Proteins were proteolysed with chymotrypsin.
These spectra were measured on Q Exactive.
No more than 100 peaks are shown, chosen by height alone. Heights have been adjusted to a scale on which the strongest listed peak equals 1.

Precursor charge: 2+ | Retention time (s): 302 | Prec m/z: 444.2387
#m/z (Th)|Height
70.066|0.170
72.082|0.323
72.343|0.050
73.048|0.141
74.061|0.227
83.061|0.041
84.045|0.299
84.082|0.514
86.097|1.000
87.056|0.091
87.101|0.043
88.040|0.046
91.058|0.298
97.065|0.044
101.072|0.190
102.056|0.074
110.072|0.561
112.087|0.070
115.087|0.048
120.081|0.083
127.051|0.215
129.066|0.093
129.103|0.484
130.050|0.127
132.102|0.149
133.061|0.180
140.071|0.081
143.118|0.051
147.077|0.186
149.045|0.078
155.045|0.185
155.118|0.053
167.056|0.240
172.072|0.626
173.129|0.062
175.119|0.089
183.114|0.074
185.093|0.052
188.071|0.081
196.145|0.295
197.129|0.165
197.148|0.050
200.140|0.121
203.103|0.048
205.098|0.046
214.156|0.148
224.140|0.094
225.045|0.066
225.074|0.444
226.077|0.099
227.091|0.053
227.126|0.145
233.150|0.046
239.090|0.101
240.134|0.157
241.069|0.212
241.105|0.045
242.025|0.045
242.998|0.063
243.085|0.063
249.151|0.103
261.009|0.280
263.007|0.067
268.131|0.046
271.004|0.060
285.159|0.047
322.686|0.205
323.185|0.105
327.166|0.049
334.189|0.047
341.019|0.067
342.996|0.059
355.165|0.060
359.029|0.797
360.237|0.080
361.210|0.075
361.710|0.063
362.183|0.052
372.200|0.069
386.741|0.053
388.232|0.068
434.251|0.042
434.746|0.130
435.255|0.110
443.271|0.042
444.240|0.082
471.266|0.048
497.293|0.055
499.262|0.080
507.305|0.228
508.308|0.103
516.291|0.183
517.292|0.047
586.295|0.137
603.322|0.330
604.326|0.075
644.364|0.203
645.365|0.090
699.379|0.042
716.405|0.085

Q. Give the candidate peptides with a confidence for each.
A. GNLSQRVN
Confidence: 99%

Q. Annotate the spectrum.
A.
y1 +N	133.061
y3 +RV	388.232
y4 +Q	516.291
y5 +S	603.322
y6 +L	716.405
b2 +GN	172.072
b3 +L	285.159
y4-NH3	499.262
y5-NH3	586.295
y6-NH3	699.379
b2-NH3	155.045
b3-NH3	268.131
b4-NH3	355.165
precursor 2+	444.240
int(SQR)	372.200
int(SQRV)	471.266
imm. V	72.082
imm. Q-NH3	84.045
imm. L/I	86.097
imm. N	87.056
imm. Q	101.072
imm. R-NH3	112.087
imm. L/I iso1	87.101
y4 iso1	517.292
y5 iso1	604.326

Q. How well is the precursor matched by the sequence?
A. The m/z calculates to 444.2383, so the error is +0.9 ppm.

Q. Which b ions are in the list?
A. b2 and b3.

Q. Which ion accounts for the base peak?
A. Ion imm. L/I is the peak at m/z 86.097: the immonium ion of leucine or isoleucine.

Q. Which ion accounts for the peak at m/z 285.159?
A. The peak at m/z 285.159 is b3: the first 3 residues (GNL), charge 1+.